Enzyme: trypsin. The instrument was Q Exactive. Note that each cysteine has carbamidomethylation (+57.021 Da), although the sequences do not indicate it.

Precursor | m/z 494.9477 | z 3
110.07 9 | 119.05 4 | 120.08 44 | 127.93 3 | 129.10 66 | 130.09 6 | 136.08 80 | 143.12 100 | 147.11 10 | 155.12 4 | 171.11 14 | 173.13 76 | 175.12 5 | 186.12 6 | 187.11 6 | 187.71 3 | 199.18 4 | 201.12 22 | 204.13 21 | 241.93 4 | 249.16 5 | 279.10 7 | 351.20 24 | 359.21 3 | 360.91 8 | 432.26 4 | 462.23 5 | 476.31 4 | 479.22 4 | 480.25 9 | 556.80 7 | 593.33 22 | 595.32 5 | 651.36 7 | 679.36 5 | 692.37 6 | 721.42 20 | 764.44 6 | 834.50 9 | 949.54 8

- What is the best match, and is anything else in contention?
  GLSLYDIKLEFGK 99%

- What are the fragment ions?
  120.08: F immonium, 129.10: y1-H2O, 130.09: y1-NH3, 136.08: Y immonium, 143.12: a2, 147.11: y1, 171.11: b2, 173.13: int(LS-CO), 186.12: y2-H2O, 187.11: y2-NH3, 201.12: int(LS), 204.13: y2, 279.10: int(YD), 351.20: y3, 462.23: y4-H2O, 479.22: int(SLYD), 480.25: y4, 556.80: y9++, 593.33: y5, 721.42: y6, 834.50: y7, 949.54: y8

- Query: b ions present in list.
  b2.

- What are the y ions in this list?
  y1, y2, y3, y4, y5, y6, y7, y8 and y9.